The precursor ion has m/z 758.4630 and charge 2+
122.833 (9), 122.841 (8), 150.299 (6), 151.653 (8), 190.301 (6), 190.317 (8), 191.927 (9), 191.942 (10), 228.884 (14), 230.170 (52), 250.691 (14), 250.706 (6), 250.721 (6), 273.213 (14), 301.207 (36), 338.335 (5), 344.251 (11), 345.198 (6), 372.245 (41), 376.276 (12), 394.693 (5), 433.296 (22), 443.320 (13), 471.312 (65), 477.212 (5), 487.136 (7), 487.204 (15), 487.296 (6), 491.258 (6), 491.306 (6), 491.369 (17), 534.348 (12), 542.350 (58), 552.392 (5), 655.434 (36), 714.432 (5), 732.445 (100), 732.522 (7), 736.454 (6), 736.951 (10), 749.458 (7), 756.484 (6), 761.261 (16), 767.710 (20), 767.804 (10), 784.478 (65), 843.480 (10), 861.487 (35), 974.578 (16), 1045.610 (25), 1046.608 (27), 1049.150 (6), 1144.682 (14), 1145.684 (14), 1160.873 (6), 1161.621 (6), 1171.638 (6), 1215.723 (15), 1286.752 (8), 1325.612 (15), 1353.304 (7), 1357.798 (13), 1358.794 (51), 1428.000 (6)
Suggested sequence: (+229.16)-AAVAIEPTTGK(+229.16)
Posterior probability: 99%
Lower-ranked matches: none in contention
Formula: C62[13C]8H120N14[15N]2O20; Calculated monoisotopic mass: 1514.9074 Da; Precursor mass error: +2.7 ppm; Explained intensity: 65%; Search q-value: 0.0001; Observed mass: 1514.911 Da; Stretches of unproven order: P7-T8
Peaks accounted for: whole tag at 230.170, a1 at 273.213, b1 at 301.207, a2 at 344.251, b2 at 372.245, y1 at 376.276, y2 at 433.296, a3 at 443.320, b3 at 471.312, y3 at 534.348, b4 at 542.350, b5 at 655.434, y5-H2O at 714.432, y5 at 732.445, precursor-H2O++ at 749.458, a6 at 756.484, b6 at 784.478, y6-H2O at 843.480, y6 at 861.487, y7 at 974.578, y8 at 1045.610, y8 isotope at 1046.608, y9 at 1144.682, y9 isotope at 1145.684, y10 at 1215.723

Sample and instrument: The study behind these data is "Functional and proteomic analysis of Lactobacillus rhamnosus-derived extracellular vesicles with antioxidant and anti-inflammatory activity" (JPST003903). The sample was prepared from Lacticaseibacillus rhamnosus. Cleavage enzyme: trypsin. Ions fragmented via HCD.